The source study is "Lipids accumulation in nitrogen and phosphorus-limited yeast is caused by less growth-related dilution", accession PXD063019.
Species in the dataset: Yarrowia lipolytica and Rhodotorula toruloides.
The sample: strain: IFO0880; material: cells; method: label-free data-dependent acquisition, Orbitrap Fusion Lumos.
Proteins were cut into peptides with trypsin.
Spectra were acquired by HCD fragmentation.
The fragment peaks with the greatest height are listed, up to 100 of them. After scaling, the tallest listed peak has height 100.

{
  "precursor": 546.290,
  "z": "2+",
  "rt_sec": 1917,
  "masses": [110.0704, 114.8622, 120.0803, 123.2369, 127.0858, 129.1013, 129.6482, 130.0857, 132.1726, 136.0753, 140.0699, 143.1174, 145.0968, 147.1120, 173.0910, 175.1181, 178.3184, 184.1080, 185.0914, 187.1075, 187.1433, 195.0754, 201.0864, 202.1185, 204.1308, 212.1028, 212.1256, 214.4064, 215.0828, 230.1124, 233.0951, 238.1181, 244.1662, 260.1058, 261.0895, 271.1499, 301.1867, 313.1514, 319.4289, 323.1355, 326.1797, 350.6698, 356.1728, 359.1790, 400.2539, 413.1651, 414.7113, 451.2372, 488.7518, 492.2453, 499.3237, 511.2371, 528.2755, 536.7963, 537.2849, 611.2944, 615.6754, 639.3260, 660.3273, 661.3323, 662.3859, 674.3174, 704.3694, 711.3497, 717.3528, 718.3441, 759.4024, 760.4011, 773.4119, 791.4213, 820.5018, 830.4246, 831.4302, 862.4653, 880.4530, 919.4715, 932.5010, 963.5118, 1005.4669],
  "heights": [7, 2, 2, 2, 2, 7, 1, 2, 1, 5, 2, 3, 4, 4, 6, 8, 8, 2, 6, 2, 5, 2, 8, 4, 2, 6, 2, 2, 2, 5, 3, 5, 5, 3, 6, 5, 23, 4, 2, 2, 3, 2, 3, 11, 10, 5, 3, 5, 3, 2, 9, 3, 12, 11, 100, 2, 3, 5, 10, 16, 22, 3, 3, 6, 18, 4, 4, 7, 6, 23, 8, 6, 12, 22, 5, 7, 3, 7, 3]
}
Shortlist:
1) QTAEYVVGPK [0.99]
Modified residues: none | Chemical formula: C49H78N12O16 | Explained intensity: 51% | Bonds covered: 9 of 9 | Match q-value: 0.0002 | Observed mass: 1090.565 Da | Termini: one end was not made by the enzyme | Residues the ladder does not order: none
Matched peaks: 129.1013 -> y1-H2O | 130.0857 -> y1-NH3 | 136.0753 -> imm. Y | 145.0968 -> internal TA-CO | 147.1120 -> y1 | 173.0910 -> internal TA | 201.0864 -> internal AE | 202.1185 -> a2 | 212.1028 -> b2-H2O | 230.1124 -> b2 | 244.1662 -> y2 | 301.1867 -> y3 | 400.2539 -> y4 | 413.1651 -> b4-NH3 | 499.3237 -> y5 | 537.2849 -> precursor-H2O²⁺ | 662.3859 -> y6 | 674.3174 -> b6-H2O | 773.4119 -> y7-H2O | 791.4213 -> y7 | 862.4653 -> y8 | 963.5118 -> y9